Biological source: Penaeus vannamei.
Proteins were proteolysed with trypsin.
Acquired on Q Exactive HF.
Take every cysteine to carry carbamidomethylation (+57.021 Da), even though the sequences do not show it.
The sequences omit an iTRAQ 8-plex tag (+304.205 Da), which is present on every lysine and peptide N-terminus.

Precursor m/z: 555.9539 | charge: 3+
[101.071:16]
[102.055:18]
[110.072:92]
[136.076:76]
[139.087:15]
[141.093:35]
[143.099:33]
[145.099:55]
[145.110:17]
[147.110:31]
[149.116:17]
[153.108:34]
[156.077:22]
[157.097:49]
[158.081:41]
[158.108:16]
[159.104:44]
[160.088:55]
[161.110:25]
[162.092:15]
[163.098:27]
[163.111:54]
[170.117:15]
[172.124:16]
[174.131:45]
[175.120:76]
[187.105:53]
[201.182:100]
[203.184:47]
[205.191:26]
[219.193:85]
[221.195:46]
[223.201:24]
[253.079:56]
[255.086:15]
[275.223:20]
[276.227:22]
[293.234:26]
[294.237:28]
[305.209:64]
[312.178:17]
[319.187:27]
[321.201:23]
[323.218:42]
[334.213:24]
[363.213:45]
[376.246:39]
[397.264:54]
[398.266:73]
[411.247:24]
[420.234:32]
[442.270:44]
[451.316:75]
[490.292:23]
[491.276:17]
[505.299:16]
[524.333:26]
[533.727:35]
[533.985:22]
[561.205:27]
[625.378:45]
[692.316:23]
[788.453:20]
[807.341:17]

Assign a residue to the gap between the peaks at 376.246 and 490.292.
The gap is 114.046, which matches asparagine (N), residue mass 114.043.

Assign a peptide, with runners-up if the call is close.
ANEDGSYTLVHR
Posterior probability: 0.99

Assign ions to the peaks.
| m/z | ion |
|---|---|
| 102.055 | imm. E |
| 110.072 | imm. H |
| 136.076 | imm. Y |
| 175.120 | y1 |
| 312.178 | y2 |
| 376.246 | b1 |
| 411.247 | y3 |
| 490.292 | b2 |
| 524.333 | y4 |
| 625.378 | y5 |
| 788.453 | y6 |

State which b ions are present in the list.
b1 and b2.